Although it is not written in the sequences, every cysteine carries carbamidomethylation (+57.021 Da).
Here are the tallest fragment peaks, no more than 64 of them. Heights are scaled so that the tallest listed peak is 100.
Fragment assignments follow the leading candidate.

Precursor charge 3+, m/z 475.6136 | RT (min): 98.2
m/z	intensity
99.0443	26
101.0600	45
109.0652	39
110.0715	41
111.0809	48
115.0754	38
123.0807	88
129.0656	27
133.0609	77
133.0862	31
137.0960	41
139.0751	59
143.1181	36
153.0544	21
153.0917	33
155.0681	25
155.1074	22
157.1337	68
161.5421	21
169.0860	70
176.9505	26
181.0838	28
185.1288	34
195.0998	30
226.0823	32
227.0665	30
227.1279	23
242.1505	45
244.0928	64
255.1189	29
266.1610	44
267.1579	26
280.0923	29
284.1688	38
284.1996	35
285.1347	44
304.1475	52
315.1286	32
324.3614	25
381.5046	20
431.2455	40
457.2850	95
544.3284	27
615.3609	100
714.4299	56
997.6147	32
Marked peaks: 284.1688 y2, 431.2455 y3, 544.3284 y4, 615.3609 y5, 714.4299 y6, 997.6147 y9, 244.0928 b2, 315.1286 b3, 266.1610 y2-18, 226.0823 b2-18, 227.0665 b2-17, 242.1505 AIG internal, 110.0715 imm H
Best candidate: DQAIGLLVAIFHK
ID confidence: confident
Competing matches: n/a
Modifications: none
Calculated mass: 1423.8187 Da
Precursor error: +0.2 ppm
Bond coverage: 8 of 12
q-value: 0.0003
Observed mass: 1423.819 Da
Specificity: one end was not made by the enzyme
Residues whose order the peaks leave open: D1-Q2, G5-L7, H12-K13

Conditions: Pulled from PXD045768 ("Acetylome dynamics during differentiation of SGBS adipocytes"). Taxon: Homo sapiens. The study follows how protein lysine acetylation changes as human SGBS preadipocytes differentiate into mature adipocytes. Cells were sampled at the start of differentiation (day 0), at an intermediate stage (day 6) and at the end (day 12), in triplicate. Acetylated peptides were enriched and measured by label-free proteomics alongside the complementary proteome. Experimental condition: strain: SGBS; material: differentiating adipocytes (cells); treatment: adipogenic differentiation; extract: acetyl-lysine immunoaffinity enriched peptides. Protein digestion was performed with trypsin. Instrument | Q Exactive HF.